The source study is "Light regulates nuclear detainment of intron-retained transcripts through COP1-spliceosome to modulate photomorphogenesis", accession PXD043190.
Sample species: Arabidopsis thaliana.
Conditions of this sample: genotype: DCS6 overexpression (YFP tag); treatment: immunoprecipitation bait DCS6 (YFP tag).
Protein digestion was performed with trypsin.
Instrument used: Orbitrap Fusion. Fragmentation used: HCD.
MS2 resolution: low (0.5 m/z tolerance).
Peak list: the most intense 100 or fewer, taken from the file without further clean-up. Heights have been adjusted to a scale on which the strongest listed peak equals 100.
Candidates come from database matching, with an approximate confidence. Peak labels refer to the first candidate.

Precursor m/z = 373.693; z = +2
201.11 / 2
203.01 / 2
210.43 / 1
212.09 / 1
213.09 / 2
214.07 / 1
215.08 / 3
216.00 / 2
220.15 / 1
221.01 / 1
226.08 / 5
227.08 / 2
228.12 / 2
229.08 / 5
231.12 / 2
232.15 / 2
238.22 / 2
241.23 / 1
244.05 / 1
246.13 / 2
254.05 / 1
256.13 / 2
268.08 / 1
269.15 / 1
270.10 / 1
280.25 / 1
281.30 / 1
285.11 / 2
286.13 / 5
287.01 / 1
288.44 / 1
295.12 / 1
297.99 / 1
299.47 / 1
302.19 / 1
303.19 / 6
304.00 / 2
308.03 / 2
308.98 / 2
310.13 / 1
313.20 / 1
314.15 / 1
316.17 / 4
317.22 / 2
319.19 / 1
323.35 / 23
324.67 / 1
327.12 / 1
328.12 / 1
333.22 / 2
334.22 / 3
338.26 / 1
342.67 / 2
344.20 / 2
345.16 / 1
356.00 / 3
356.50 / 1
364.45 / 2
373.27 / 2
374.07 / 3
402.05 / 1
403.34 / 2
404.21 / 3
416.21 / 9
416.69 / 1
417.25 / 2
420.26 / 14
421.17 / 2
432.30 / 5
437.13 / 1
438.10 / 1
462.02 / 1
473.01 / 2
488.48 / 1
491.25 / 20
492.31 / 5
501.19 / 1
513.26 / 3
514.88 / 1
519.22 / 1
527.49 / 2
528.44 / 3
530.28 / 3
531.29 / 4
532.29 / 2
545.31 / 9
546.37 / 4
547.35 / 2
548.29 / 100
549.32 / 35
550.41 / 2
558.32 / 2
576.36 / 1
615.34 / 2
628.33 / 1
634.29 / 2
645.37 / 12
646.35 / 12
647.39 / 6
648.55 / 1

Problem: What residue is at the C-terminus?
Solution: R, arginine.

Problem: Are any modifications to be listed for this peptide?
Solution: The answer is no.

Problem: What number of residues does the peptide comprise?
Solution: Peptide length = 8 residues.

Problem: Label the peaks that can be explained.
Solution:
246.13,y2
333.22,y3
420.26,y4
491.25,y5
548.29,y6
645.37,y7
323.35,y7^2+
256.13,b3
316.17,y3-NH3
530.28,y6-H2O
531.29,y6-NH3
238.22,b3-H2O
421.17,y4 isotope
492.31,y5 isotope
549.32,y6 isotope

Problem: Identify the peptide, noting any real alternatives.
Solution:
- TPGASSAR | confident, 99%

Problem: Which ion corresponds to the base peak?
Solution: Identity of m/z 548.29: y6 - the last 6 residues (GASSAR), charge 1+.